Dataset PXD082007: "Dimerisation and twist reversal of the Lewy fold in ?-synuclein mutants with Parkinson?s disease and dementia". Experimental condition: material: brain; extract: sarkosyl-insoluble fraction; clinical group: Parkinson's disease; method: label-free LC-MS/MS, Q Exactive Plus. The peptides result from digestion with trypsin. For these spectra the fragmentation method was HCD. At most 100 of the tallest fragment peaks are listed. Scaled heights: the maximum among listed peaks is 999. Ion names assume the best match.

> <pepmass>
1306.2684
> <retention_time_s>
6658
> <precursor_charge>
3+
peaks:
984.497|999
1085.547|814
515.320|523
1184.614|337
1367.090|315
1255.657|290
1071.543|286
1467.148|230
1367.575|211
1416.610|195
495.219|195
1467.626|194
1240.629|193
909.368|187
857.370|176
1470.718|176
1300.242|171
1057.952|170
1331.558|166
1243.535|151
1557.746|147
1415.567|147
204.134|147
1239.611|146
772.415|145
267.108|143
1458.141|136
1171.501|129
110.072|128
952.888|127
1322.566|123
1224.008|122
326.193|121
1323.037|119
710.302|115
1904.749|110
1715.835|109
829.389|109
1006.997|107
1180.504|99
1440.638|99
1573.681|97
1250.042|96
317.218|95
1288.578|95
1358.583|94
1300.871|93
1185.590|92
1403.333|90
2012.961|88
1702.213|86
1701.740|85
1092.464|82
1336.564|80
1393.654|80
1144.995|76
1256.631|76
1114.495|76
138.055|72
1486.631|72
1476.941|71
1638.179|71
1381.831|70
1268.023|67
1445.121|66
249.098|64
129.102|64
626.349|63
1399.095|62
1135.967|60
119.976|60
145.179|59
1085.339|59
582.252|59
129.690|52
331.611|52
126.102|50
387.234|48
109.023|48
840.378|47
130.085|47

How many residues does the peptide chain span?
37 amino acid residues.

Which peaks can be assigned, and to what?
110.072: Imm-H
129.102: y1-H2O
130.085: y1-NH3
204.134: y2
249.098: b2-H2O
267.108: b2
317.218: y3
495.219: b4
515.320: y5
582.252: b5
626.349: y6-NH3
710.302: b6
772.415: y7
857.370: b7
909.368: b16²⁺
952.888: b17²⁺
984.497: y9
1006.997: y20²⁺
1057.952: b19²⁺
1085.547: y10
1092.464: b20-H2O²⁺
1114.495: b9
1135.967: b21-H2O²⁺
1144.995: b21²⁺
1171.501: b22-H2O²⁺
1180.504: b22²⁺
1184.614: y11
1224.008: b23²⁺
1243.535: b10
1255.657: y12
1300.242: prec-H2O³⁺
1322.566: b25-H2O²⁺
1323.037: b25-NH3²⁺
1331.558: b25²⁺
1358.583: b26-NH3²⁺
1367.090: b26²⁺
1393.654: y28-NH3²⁺
1416.610: b27²⁺
1458.141: b28-H2O²⁺
1467.148: b28²⁺
1470.718: y14
1486.631: b13
1557.746: y15
1573.681: b14
1701.740: b32²⁺
1715.835: y17
1904.749: b17

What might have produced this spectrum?
HEEVSQFKEEGDASEDSPLSSASSQAVTPDEQPTLGK, 99%

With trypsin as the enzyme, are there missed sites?
Missed sites: 1, after K8.